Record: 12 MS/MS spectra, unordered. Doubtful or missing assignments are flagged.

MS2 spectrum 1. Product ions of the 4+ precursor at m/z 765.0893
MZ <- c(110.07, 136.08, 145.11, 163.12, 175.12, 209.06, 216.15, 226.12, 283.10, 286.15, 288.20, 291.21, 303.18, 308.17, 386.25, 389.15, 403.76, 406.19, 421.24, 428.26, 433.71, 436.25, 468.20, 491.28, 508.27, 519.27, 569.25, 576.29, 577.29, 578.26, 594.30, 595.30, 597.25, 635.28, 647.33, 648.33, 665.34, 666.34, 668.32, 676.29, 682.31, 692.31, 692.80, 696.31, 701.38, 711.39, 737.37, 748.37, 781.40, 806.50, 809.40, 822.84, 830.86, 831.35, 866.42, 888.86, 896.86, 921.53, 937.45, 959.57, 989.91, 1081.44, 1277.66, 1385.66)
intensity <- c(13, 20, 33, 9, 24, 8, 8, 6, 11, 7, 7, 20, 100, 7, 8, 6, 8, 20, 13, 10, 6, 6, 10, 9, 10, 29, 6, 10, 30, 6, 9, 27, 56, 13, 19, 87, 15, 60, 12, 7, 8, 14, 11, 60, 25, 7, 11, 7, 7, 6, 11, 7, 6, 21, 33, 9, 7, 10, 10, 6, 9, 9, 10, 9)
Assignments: y1 175.12, y2 303.18, y5 676.29, y9^2 578.26, y10^2 635.28, y11^2 692.31, y13^2 831.35, y14^2 888.86, y16^2 989.91, b1 308.17, b2 468.20, b3 597.25, b4 696.31, b5 809.40, b6 866.42, b7 937.45, y2-NH3 286.15, y13-NH3^2 822.84, a3 569.25, a4 668.32, a5 781.40, internal C[Carbamidomethyl]EV 389.15, immonium H 110.07, immonium Y 136.08, whole tag 145.11
Candidates, best first:
- [iTRAQ4plex]-YC[Carbamidomethyl]EVLGAAATTDYN[Deamidated]NNHEGREEDQR | 60%
- [iTRAQ4plex]-YC[Carbamidomethyl]EVLGAAATTDYNN[Deamidated]NHEGREEDQR | 35%
Localization is not certain.
Protein match: Large proline-rich protein BAG6 (Bag6, Q9Z1R2)

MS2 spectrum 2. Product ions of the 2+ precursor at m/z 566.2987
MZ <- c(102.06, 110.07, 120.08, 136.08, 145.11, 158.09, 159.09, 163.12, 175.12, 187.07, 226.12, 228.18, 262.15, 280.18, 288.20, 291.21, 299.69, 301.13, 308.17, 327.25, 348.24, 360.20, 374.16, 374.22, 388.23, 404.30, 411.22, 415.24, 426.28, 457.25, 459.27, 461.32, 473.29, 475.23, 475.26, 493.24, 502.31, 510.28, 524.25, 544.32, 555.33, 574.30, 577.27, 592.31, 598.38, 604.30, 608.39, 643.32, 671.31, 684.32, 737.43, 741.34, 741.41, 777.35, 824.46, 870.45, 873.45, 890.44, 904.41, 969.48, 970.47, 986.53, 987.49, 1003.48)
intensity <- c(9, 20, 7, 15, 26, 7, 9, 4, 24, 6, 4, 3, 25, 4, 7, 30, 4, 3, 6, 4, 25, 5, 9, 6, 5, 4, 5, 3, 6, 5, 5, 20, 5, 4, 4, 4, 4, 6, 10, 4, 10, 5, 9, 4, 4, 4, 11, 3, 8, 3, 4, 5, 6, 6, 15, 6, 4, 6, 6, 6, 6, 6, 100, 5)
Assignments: y1 175.12, y2 262.15, y4 577.27, y6 777.35, y7 890.44, b3 426.28, b4 555.33, b5 741.41, b6 870.45, y1-NH3 158.09, a2 327.25, immonium E 102.06, immonium W 159.09, whole tag 145.11
Candidates, best first:
- [iTRAQ4plex]-PLAEWESR | 99%
Calculated monoisotopic mass: 1130.5842 Da
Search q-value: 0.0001
Protein match: Cytochrome b-c1 complex subunit 1, mitochondrial (Uqcrc1, Q9CZ13)
Specificity: one end was not made by the enzyme
Order taken from the database: none

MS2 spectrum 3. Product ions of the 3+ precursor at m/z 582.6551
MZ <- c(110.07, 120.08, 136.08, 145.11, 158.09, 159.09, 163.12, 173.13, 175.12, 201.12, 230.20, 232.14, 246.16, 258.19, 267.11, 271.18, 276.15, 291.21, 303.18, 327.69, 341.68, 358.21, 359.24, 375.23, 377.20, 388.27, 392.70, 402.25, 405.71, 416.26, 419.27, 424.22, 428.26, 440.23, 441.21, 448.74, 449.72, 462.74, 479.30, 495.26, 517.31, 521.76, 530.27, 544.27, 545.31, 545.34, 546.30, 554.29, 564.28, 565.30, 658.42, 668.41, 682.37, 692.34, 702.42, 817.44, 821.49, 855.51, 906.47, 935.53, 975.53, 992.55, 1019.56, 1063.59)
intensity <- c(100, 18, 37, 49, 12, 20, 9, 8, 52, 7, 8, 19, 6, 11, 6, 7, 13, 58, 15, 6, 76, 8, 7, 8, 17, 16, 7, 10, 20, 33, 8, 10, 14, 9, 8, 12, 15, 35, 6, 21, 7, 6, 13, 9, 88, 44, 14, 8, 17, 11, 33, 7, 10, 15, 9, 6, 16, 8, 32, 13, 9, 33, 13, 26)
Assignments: y1 175.12, y3 375.23, y5 545.34, y6 658.42, y7 821.49, y8 935.53, y9 992.55, y10 1063.59, b1 232.14, b2 303.18, b3 416.26, b4 545.31, b5 682.37, b5^2 341.68, b6^2 377.20, b7^2 405.71, b8^2 462.74, b9^2 544.27, y1-NH3 158.09, y2-NH3 271.18, y3-NH3 358.21, y9-NH3 975.53, a3 388.27, a4 517.31, internal IS-CO 173.13, internal IS 201.12, internal EH 267.11, immonium H 110.07, immonium Y 136.08, whole tag 145.11
Candidates, best first:
- [iTRAQ4plex]-SAIEHAGNYIGISLR at M+1 | 99%
Calculated monoisotopic mass: 1743.9390 Da
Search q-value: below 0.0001
Protein match: DnaJ heat shock protein family (Hsp40) member C13 (Dnajc13, D4AFX7)
Order taken from the database: G11-I12, S13-L14

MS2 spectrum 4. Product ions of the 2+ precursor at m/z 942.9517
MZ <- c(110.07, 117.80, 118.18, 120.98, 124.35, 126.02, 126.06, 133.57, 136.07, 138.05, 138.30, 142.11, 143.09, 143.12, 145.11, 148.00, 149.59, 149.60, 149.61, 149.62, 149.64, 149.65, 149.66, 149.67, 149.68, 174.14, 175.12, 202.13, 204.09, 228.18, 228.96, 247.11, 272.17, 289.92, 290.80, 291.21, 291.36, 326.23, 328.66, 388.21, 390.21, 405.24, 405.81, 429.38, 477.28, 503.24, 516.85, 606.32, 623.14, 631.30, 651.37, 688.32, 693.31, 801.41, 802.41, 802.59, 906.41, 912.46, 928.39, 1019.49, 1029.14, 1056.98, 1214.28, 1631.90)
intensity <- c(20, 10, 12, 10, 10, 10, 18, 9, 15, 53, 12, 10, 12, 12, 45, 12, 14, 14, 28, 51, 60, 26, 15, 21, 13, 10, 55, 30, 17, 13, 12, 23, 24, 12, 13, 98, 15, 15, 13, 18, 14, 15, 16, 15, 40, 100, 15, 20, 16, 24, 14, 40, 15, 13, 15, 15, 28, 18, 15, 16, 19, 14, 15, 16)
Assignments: y1 291.21, y3 477.28, y4 606.32, b1 202.13, b2 388.21, b3 503.24, b4 631.30, b5 688.32, b6 801.41, y7-CH4SO 906.41, y8-CH4SO 1019.49, whole tag 145.11, b6 isotope 802.41
Candidates, best first:
- [iTRAQ4plex]-GWDQGLLGM[Oxidation]C[Carbamidomethyl]EGEK[iTRAQ4plex] at M+1 | 99%
Calculated monoisotopic mass: 1882.8797 Da
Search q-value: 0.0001
Protein match: Peptidyl-prolyl cis-trans isomerase FKBP2 (Fkbp2, P45878)
Order taken from the database: L7-C10, G12-E13

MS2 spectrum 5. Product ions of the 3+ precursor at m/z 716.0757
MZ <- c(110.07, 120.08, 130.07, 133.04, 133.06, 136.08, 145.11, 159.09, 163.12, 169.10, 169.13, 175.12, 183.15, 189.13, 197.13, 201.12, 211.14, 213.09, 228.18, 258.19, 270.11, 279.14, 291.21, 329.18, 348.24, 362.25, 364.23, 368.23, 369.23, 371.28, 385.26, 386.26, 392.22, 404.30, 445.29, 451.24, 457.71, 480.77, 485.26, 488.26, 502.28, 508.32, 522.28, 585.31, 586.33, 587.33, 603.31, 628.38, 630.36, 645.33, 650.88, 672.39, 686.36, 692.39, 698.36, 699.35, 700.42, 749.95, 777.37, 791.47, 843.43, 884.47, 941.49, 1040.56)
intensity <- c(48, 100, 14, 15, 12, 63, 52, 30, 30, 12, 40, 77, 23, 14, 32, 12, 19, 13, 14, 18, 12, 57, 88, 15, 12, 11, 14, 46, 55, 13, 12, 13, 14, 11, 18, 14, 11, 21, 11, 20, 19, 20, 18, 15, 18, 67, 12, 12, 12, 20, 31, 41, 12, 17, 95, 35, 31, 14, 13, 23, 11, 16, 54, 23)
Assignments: y1 133.06, y3 329.18, b5 630.36, b7^2 508.32, b10^2 650.88, b11^2 700.42, b12^2 749.95, b13-H2O^2 791.47, immonium F 120.08, whole tag 145.11
Candidates, best first:
- [iTRAQ4plex]-VETGVLK[iTRAQ4plex]PGMVVTFAPVN | 50%

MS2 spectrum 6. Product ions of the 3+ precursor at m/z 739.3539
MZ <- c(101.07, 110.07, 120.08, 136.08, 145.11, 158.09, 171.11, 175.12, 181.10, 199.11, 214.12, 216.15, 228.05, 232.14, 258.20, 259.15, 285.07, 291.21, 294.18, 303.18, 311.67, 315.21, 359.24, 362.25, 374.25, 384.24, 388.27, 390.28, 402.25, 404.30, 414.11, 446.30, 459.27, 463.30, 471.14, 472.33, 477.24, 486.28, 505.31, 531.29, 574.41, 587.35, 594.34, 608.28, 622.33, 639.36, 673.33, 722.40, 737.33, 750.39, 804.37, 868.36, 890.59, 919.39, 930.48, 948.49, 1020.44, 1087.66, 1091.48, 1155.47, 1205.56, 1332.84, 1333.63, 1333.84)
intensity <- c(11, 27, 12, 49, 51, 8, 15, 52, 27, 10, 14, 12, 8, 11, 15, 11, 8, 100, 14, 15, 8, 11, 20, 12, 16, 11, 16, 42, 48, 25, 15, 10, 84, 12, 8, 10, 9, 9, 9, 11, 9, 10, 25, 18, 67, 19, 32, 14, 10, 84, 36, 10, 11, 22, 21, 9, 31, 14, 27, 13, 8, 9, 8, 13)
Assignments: y1 175.12, y6 737.33, y7 868.36, y10 1155.47, b1 232.14, b2 303.18, b3 402.25, b4 459.27, b5 622.33, b6 750.39, b8 948.49, y1-NH3 158.09, y6-CH4SO 673.33, y7-CH4SO 804.37, y8-CH4SO 919.39, y9-CH4SO 1020.44, y10-CH4SO 1091.48, b3-H2O 384.24, b8-H2O 930.48, a3 374.25, a5 594.34, a6 722.40, immonium Q 101.07, immonium Y 136.08, whole tag 145.11
Candidates, best first:
- [iTRAQ4plex]-SAVGYQPTLATDMGTM[Oxidation]QER | 95%
- [iTRAQ4plex]-SAVGYQPTLATDM[Oxidation]GTMQER | 5%
Localization is not certain.
Calculated monoisotopic mass: 2215.0371 Da
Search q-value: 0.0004
Protein match: ATP synthase F(1) complex catalytic subunit beta, mitochondrial (Atp5f1b, P56480)
Specificity: one end was not made by the enzyme
Order taken from the database: P7-T8, A10-D12, G14-E18

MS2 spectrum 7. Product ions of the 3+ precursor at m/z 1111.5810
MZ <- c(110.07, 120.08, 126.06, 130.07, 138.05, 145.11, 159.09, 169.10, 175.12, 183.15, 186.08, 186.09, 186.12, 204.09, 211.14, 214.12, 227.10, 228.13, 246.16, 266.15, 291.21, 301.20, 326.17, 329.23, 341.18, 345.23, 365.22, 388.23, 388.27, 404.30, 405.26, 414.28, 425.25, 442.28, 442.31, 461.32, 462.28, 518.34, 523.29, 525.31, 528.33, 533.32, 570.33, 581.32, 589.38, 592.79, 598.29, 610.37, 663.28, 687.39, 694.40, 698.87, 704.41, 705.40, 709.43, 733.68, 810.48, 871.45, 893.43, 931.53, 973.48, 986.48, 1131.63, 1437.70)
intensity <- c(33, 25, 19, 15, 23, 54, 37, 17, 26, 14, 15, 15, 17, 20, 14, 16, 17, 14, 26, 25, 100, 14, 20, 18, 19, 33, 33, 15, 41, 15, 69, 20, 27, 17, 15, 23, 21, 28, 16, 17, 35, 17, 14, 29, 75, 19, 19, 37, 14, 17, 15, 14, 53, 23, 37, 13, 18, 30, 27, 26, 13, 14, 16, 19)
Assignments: y1 291.21, y2 405.26, y3 518.34, y4 589.38, y5 704.41, y7 931.53, y9 1131.63, b1 246.16, b2 345.23, b3 442.28, b5 610.37, b6 709.43, b7 810.48, y2-NH3 388.23, y5-NH3 687.39, a3 414.28, internal PPA 266.15, internal VPPA 365.22, internal PPAVTG 523.29, immonium F 120.08, whole tag 145.11
Candidates, best first:
- [iTRAQ4plex]-TVPPAVTGVTFLSGGQSEEEASINLN[Deamidated]AINK[iTRAQ4plex] | 90%
Calculated monoisotopic mass: 3331.7391 Da
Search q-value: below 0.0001
Protein match: Fructose-bisphosphate aldolase A (Aldoa, P05064)
Order taken from the database: P4-A5, G8-A21, S22-I23, N24-L25

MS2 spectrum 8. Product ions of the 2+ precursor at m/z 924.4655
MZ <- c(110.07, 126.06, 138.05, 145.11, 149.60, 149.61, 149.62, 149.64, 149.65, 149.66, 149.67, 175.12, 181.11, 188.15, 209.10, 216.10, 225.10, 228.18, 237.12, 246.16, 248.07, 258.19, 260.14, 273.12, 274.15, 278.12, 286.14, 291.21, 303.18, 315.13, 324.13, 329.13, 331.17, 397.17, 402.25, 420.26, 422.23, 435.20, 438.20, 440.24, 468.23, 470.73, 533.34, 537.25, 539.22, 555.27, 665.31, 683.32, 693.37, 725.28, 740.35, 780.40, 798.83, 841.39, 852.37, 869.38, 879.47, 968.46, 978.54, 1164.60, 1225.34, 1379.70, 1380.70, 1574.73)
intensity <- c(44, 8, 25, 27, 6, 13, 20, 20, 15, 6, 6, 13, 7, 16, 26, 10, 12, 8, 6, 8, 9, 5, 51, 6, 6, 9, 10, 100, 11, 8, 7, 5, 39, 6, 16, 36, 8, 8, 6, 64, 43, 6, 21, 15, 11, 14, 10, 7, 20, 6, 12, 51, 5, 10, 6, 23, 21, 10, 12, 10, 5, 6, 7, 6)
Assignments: y1 291.21, y2 420.26, y3 533.34, y4 693.37, y5 780.40, y6 879.47, y7 978.54, y9 1164.60, y11 1379.70, b1 260.14, b2 331.17, b3 468.23, b4 555.27, b5 683.32, b6 740.35, b7 869.38, b7^2 435.20, b8 968.46, y2-H2O 402.25, b4-H2O 537.25, b5-H2O 665.31, b7-NH3 852.37, a2 303.18, a3 440.24, a7 841.39, internal AH-CO 181.11, internal AH 209.10, internal SQ 216.10, internal HS 225.10, internal SC[Carbamidomethyl] 248.07, internal SQG 273.12, internal GEV 286.14, internal QGE 315.13, immonium H 110.07, whole tag 145.11, y11 isotope 1380.70
Candidates, best first:
- [iTRAQ4plex]-DAHSQGEVVSC[Carbamidomethyl]LEK[iTRAQ4plex] at M+1 | 99%
Calculated monoisotopic mass: 1845.9134 Da
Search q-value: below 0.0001
Protein match: Golgi apparatus protein 1 (Glg1, Q61543)
Order taken from the database: none

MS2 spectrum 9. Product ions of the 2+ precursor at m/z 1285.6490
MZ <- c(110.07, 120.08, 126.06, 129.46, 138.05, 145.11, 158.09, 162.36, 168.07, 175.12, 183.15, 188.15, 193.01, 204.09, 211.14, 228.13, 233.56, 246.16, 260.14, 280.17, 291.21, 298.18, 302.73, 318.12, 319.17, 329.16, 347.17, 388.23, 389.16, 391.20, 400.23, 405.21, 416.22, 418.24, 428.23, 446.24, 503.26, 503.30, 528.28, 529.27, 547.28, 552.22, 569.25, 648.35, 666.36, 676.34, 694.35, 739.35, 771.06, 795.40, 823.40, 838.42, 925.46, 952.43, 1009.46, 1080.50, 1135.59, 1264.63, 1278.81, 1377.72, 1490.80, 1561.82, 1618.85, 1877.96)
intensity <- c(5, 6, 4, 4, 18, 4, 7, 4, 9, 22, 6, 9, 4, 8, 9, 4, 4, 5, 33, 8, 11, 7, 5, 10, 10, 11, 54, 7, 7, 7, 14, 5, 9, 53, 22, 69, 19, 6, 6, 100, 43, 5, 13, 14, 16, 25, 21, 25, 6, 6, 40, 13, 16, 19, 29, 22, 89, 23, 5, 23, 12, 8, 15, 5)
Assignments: y1 175.12, y4 569.25, y6 739.35, y7 838.42, y8 925.46, y10 1135.59, y11 1264.63, y12 1377.72, y13 1490.80, y14 1561.82, y15 1618.85, b1 260.14, b2 347.17, b3 446.24, b4 547.28, b5 694.35, b6 823.40, b7 952.43, b8 1009.46, b9 1080.50, y1-NH3 158.09, y2-NH3 318.12, y3-NH3 389.16, y4-NH3 552.22, b2-H2O 329.16, b3-H2O 428.23, b4-H2O 529.27, b5-H2O 676.34, a2 319.17, a3 418.24, a5 666.36, a6 795.40, internal PL-CO 183.15, internal PL 211.14, internal PLS-H2O 280.17, internal PLS 298.18, internal GIYA 405.21, immonium F 120.08, whole tag 145.11
Candidates, best first:
- [iTRAQ4plex]-DSVTFEEGALIEPLSVGIYAC[Carbamidomethyl]R | 99%
Calculated monoisotopic mass: 2569.2856 Da
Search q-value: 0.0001
Protein match: Sorbitol dehydrogenase (Sord, Q64442)
Specificity: one end was not made by the enzyme
Order taken from the database: P13-L14, G17-I18, Y19-C21

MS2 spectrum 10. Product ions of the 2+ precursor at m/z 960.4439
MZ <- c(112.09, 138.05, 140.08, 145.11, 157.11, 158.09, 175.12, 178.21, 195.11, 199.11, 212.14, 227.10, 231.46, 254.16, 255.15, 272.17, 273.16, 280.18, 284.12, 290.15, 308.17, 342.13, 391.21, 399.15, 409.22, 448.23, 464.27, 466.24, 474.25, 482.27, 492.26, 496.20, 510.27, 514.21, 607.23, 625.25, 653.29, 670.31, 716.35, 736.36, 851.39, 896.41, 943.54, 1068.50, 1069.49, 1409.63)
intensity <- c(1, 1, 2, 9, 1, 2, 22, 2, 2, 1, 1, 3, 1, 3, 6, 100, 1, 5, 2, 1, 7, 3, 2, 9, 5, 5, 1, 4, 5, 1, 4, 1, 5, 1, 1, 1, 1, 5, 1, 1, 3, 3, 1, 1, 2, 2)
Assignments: y1 175.12, y2 272.17, y6 670.31, y8 896.41, y10 1068.50, y13 1409.63, b1 308.17, b2 409.22, b3 510.27, b5 736.36, b6 851.39, y1-H2O 157.11, y1-NH3 158.09, y2-H2O 254.16, y2-NH3 255.15, y6-NH3 653.29, b2-H2O 391.21, b3-H2O 492.26, a1 280.18, a3 482.27, internal TP 199.11, internal PE 227.10, internal EPG 284.12, internal PED 342.13, internal PGED 399.15, internal PGEDP 496.20, internal PEDAT 514.21, internal PEPGED 625.25, immonium R-NH3 112.09, whole tag 145.11
Candidates, best first:
- [iTRAQ4plex]-YTTPEDATPEPGEDPR at M+1 | 99%
Calculated monoisotopic mass: 1917.8714 Da
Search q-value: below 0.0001
Protein match: Guanine nucleotide-binding protein G(s) subunit alpha isoforms XLas (Gnas, Q6R0H7)
Order taken from the database: P4-E5, A7-T8, P9-E10, P11-D14

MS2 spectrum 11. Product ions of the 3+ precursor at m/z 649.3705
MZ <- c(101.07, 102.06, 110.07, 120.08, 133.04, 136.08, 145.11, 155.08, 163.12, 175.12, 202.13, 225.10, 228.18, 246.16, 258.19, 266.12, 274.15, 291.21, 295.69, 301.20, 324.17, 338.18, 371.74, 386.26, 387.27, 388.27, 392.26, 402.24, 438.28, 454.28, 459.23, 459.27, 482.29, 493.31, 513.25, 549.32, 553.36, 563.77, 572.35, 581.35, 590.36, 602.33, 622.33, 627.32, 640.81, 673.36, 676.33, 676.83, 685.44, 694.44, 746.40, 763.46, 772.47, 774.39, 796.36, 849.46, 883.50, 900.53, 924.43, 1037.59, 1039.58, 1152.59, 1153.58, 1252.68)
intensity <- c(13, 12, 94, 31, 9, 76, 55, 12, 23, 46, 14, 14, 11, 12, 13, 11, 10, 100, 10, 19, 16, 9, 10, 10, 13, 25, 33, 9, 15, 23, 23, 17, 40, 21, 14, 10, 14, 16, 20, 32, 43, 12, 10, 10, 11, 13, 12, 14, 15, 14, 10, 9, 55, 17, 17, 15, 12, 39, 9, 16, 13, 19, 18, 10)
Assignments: y1 175.12, y3 402.24, y4 459.27, y5 572.35, y6 685.44, y7 772.47, y8 900.53, y9 1037.59, y11 1252.68, b1 258.19, b3 482.29, b4 581.35, b5 694.44, y8-NH3 883.50, b6-H2O 763.46, b10-H2O^2 622.33, a4 553.36, internal SHV 324.17, immonium Q 101.07, immonium H 110.07, whole tag 145.11
Candidates, best first:
- [iTRAQ4plex]-LSHVISQHQSLLGNIR | 99%
Calculated monoisotopic mass: 1945.0979 Da
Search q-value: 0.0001
Protein match: ATP synthase F(1) complex subunit alpha, mitochondrial (Atp5f1a, Q03265)
Specificity: one end was not made by the enzyme
Order taken from the database: S2-H3, S6-Q7, N14-I15

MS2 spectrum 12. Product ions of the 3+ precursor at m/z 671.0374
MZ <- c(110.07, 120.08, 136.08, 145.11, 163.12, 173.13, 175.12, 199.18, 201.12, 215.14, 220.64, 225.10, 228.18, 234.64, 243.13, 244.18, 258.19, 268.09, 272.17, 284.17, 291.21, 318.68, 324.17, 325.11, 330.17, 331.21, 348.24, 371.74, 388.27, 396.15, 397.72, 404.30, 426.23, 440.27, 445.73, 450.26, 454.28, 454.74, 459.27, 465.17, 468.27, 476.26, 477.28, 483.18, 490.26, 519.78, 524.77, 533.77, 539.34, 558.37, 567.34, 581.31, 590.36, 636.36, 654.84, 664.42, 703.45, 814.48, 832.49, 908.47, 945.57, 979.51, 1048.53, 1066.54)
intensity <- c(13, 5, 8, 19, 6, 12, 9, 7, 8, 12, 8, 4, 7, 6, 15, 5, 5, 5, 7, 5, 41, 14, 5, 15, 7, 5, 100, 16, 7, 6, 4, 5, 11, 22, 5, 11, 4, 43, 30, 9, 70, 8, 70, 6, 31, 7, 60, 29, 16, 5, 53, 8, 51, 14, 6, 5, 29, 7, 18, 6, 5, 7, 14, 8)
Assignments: y1 291.21, y2 348.24, y3 477.28, y4 590.36, y5 703.45, y6 832.49, y7 945.57, b1 244.18, b2 331.21, b3 468.27, b3^2 234.64, b4 567.34, b4^2 284.17, b5 636.36, b5^2 318.68, b7^2 397.72, b8^2 426.23, b9 908.47, b9^2 454.74, b10 979.51, b10^2 490.26, b11 1066.54, b11^2 533.77, b13^2 654.84, y3-H2O 459.27, y6-H2O 814.48, b3-H2O 450.26, b9-H2O^2 445.73, b11-H2O 1048.53, b11-H2O^2 524.77, b12-H2O^2 581.31, a3 440.27, a4 539.34, internal SL-CO 173.13, internal SL 201.12, internal LE-CO 215.14, internal SH 225.10, internal LE 243.13, internal SHV 324.17, internal SLE 330.17, immonium H 110.07, whole tag 145.11
Candidates, best first:
- [iTRAQ4plex]-VSHVS[Dehydrated]TGGGASLELLEGK[iTRAQ4plex] | 85%
- [iTRAQ4plex]-VSHVST[Dehydrated]GGGASLELLEGK[iTRAQ4plex] | 5%
Localization is not certain.
Calculated monoisotopic mass: 2010.0989 Da
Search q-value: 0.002
Order taken from the database: T6-G7

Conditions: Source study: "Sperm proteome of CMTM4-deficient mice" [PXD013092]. The sample analysed here came from Mus musculus. Conditions of this sample: material: sperm; itraq mix: Cmtm4 knockout and wild type. Digestion was done with trypsin. Source instrument: Q Exactive.